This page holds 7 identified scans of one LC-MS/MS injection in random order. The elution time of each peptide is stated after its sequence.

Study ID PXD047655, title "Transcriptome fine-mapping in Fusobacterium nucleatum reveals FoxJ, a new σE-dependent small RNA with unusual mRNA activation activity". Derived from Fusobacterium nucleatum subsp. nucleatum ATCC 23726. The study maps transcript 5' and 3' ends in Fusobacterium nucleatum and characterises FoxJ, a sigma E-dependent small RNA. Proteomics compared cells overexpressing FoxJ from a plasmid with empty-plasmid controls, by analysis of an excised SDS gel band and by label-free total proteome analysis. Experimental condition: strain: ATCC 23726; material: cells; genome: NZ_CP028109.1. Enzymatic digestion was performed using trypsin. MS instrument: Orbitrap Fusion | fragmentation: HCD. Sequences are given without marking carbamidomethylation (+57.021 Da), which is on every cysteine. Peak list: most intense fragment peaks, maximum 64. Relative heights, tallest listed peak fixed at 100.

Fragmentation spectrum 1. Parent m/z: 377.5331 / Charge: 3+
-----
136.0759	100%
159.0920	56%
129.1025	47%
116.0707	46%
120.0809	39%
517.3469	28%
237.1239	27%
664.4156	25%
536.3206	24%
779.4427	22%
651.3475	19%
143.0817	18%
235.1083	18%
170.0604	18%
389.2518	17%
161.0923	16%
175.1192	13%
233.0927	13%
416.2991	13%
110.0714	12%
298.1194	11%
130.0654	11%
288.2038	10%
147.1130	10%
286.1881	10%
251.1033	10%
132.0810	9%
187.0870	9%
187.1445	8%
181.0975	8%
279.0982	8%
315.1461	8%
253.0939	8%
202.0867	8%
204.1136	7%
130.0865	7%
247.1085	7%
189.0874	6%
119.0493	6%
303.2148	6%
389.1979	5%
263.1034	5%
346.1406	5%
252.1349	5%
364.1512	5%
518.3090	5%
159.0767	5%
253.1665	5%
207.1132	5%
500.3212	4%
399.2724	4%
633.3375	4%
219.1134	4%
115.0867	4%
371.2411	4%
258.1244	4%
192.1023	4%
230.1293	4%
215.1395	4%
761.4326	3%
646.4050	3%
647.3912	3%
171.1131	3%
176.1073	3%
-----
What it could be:
1) STYDFTLRK [0.99]
Matched peaks: 147.1130: y1 | 303.2148: y2 | 416.2991: y3 | 517.3469: y4 | 664.4156: y5 | 779.4427: y6 | 189.0874: b2 | 129.1025: y1-H2O | 130.0865: y1-NH3 | 286.1881: y2-NH3 | 399.2724: y3-NH3 | 500.3212: y4-NH3 | 646.4050: y5-H2O | 647.3912: y5-NH3 | 761.4326: y6-H2O | 161.0923: a2 | 346.1406: internal DFT-H2O | 364.1512: internal DFT | 371.2411: internal TLR | 518.3090: internal FTLR | 120.0809: F immonium | 136.0759: Y immonium
RT (min): 60.7

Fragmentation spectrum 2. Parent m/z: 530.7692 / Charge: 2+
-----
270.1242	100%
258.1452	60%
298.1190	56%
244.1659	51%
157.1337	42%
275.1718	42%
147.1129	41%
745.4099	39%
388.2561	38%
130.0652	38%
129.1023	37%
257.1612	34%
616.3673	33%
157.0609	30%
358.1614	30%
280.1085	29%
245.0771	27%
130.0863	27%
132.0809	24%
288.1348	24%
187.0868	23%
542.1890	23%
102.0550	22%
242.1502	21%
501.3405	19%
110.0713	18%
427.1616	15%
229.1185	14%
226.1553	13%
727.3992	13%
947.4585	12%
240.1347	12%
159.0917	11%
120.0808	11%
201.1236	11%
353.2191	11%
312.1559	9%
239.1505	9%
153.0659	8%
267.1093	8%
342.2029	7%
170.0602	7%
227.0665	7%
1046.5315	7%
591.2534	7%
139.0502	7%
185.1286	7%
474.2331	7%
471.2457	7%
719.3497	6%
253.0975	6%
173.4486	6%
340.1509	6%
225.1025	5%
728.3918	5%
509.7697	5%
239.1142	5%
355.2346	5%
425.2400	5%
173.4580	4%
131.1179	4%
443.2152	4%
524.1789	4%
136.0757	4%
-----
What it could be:
1) EWEDIIQK [0.99]
Matched peaks: 147.1129: y1 | 275.1718: y2 | 388.2561: y3 | 501.3405: y4 | 616.3673: y5 | 745.4099: y6 | 129.1023: y1-H2O | 130.0863: y1-NH3 | 257.1612: y2-H2O | 258.1452: y2-NH3 | 727.3992: y6-H2O | 298.1190: b2-H2O | 427.1616: b3-H2O | 542.1890: b4-H2O | 102.0550: a1 | 288.1348: a2 | 340.1509: internal EDI-H2O | 342.2029: internal DII | 355.2346: internal IIQ | 358.1614: internal EDI | 471.2457: internal EDII | 159.0917: W immonium
RT (min): 74.9

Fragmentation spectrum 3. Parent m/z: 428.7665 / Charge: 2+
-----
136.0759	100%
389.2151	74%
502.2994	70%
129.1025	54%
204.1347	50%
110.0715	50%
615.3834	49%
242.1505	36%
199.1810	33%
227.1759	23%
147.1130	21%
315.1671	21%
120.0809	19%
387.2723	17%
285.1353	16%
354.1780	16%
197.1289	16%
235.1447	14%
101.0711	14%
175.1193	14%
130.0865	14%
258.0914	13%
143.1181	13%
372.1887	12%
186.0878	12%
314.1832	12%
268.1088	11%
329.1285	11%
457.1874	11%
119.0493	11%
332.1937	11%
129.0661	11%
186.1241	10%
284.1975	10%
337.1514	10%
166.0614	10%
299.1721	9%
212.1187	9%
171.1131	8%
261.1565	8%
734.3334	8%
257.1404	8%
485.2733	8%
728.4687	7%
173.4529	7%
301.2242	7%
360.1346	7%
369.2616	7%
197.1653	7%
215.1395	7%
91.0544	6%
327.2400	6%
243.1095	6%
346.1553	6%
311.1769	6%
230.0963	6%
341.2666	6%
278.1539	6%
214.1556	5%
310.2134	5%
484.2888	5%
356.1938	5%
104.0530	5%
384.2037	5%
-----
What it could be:
1) AGILLGQGK [0.99]
Matched peaks: 147.1130: y1 | 204.1347: y2 | 332.1937: y3 | 389.2151: y4 | 502.2994: y5 | 615.3834: y6 | 728.4687: y7 | 129.0661: b2 | 242.1505: b3 | 129.1025: y1-H2O | 130.0865: y1-NH3 | 186.1241: y2-H2O | 314.1832: y3-H2O | 315.1671: y3-NH3 | 372.1887: y4-NH3 | 485.2733: y5-NH3 | 101.0711: a2 | 214.1556: a3 | 243.1095: internal GQG | 284.1975: internal GIL | 299.1721: internal LGQ | 356.1938: internal LGQG
RT (min): 57.5

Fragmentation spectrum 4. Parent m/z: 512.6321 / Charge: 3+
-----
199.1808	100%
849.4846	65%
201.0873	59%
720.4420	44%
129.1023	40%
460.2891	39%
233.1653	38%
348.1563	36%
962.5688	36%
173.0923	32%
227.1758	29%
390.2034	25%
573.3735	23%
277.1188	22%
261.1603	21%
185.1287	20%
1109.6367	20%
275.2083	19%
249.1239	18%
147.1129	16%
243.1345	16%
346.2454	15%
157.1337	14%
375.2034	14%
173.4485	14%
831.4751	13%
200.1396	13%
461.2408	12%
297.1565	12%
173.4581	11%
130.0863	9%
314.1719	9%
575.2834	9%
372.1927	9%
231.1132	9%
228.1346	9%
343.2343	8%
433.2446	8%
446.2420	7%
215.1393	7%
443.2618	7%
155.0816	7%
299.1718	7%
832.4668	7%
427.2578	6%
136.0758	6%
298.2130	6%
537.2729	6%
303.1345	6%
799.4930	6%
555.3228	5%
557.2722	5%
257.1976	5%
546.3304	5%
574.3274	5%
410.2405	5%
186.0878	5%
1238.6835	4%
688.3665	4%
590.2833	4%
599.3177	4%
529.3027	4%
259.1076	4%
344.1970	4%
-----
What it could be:
1) LLAEFLEFINAKK [0.99]
Matched peaks: 147.1129: y1 | 275.2083: y2 | 346.2454: y3 | 460.2891: y4 | 573.3735: y5 | 720.4420: y6 | 849.4846: y7 | 962.5688: y8 | 1109.6367: y9 | 555.3228: y9^2 | 1238.6835: y10 | 227.1758: b2 | 298.2130: b3 | 427.2578: b4 | 574.3274: b5 | 129.1023: y1-H2O | 130.0863: y1-NH3 | 257.1976: y2-H2O | 443.2618: y4-NH3 | 831.4751: y7-H2O | 199.1808: a2 | 546.3304: a5 | 157.1337: internal LA-CO | 173.0923: internal AE-CO | 185.1287: internal LA | 186.0878: internal NA | 200.1396: internal AK | 201.0873: internal AE | 215.1393: internal LE-CO | 228.1346: internal IN | 233.1653: internal FL-CO | 243.1345: internal LE | 249.1239: internal EF-CO | 259.1076: internal EF-H2O | 261.1603: internal FL | 277.1188: internal EF | 299.1718: internal INA | 314.1719: internal LAE | 348.1563: internal AEF | 372.1927: internal EFL-H2O | 375.2034: internal FIN | 390.2034: internal EFL | 446.2420: internal FINA | 461.2408: internal LAEF | 537.2729: internal FLEF
RT (min): 122.5

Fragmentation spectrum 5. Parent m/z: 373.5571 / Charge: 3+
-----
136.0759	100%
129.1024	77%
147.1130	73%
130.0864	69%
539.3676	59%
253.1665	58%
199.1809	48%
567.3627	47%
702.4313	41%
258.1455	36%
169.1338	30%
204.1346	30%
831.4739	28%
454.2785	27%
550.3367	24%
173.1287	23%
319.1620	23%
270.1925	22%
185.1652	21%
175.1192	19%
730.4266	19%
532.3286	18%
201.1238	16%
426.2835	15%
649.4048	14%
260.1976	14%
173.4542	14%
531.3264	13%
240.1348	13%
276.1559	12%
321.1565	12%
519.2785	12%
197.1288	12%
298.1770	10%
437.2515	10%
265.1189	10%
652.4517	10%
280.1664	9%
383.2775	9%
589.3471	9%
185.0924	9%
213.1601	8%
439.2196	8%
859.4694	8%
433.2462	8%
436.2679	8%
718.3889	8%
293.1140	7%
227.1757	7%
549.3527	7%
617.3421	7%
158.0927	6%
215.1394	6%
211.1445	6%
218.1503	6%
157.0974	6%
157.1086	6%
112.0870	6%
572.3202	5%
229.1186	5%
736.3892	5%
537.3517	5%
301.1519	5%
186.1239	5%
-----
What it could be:
1) LLRPSLYEK [0.99]
Matched peaks: 147.1130: y1 | 276.1559: y2 | 439.2196: y3 | 736.3892: y6 | 227.1757: b2 | 383.2775: b3 | 567.3627: b5 | 129.1024: y1-H2O | 130.0864: y1-NH3 | 258.1455: y2-H2O | 549.3527: b5-H2O | 550.3367: b5-NH3 | 199.1809: a2 | 539.3676: a5 | 280.1664: internal PSL-H2O | 298.1770: internal PSL | 454.2785: internal LRPS | 112.0870: R-NH3 immonium | 136.0759: Y immonium
RT (min): 57.1

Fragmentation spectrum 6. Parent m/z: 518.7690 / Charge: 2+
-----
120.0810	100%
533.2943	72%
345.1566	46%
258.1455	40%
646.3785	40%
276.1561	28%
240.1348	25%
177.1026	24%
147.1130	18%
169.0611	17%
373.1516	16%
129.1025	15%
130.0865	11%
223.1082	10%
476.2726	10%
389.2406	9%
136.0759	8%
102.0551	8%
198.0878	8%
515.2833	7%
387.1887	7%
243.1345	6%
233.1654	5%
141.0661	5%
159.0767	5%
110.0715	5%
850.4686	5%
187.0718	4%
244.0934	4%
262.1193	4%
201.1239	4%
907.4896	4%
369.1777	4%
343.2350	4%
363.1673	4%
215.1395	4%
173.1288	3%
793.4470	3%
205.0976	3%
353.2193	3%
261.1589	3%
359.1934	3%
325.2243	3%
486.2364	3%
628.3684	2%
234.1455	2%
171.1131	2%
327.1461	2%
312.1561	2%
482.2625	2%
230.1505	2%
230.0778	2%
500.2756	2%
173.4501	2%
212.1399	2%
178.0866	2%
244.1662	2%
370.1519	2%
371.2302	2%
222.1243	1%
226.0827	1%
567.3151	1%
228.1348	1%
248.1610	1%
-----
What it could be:
1) EGGFLGSIEK [0.99]
Matched peaks: 147.1130: y1 | 276.1561: y2 | 389.2406: y3 | 476.2726: y4 | 533.2943: y5 | 646.3785: y6 | 793.4470: y7 | 850.4686: y8 | 907.4896: y9 | 187.0718: b2 | 244.0934: b3 | 129.1025: y1-H2O | 130.0865: y1-NH3 | 258.1455: y2-H2O | 371.2302: y3-H2O | 515.2833: y5-H2O | 628.3684: y6-H2O | 169.0611: b2-H2O | 226.0827: b3-H2O | 373.1516: b4-H2O | 486.2364: b5-H2O | 102.0551: a1 | 159.0767: a2 | 171.1131: internal LG | 173.1288: internal SI-CO | 177.1026: internal GF-CO | 201.1239: internal SI | 205.0976: internal GF | 215.1395: internal IE-CO | 233.1654: internal FL-CO | 243.1345: internal IE | 261.1589: internal FL | 262.1193: internal GGF | 387.1887: internal GSIE | 120.0810: F immonium
RT (min): 74.7

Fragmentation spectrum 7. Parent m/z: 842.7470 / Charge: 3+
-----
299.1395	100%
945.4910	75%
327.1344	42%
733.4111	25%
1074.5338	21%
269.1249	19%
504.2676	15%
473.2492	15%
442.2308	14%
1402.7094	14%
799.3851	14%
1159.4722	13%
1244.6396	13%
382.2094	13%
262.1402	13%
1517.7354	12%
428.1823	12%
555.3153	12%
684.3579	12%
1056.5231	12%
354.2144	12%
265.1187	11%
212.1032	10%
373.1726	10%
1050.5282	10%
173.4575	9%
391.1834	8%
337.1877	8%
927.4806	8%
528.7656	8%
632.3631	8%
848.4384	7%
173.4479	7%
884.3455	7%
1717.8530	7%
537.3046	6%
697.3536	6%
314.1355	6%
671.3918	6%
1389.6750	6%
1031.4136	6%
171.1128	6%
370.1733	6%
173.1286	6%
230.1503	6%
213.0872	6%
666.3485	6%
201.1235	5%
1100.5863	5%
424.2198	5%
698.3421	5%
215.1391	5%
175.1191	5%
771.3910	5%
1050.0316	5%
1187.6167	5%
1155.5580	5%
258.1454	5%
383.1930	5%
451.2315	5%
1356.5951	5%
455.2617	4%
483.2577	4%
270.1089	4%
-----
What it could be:
1) YYTPNGISIDGTGIEPDTKIEDK [0.99]
Matched peaks: 262.1402: y2 | 391.1834: y3 | 504.2676: y4 | 632.3631: y5 | 733.4111: y6 | 848.4384: y7 | 945.4910: y8 | 473.2492: y8^2 | 1074.5338: y9 | 1187.6167: y10 | 1244.6396: y11 | 1402.7094: y13 | 1517.7354: y14 | 1717.8530: y16 | 1050.0316: y20^2 | 327.1344: b2 | 428.1823: b3 | 373.1726: y3-H2O | 927.4806: y8-H2O | 1056.5231: y9-H2O | 528.7656: y9-H2O^2 | 299.1395: a2 | 171.1128: internal GI | 173.1286: internal IS-CO | 201.1235: internal IS | 212.1032: internal PN | 213.0872: internal PD | 230.1503: internal TK | 258.1454: internal GIS | 265.1187: internal YT | 269.1249: internal PNG | 314.1355: internal PDT | 370.1733: internal TPNG | 382.2094: internal PNGI | 442.2308: internal PDTK | 555.3153: internal PDTKI | 684.3579: internal PDTKIE | 1050.5282: y20^2 iso1
RT (min): 83.3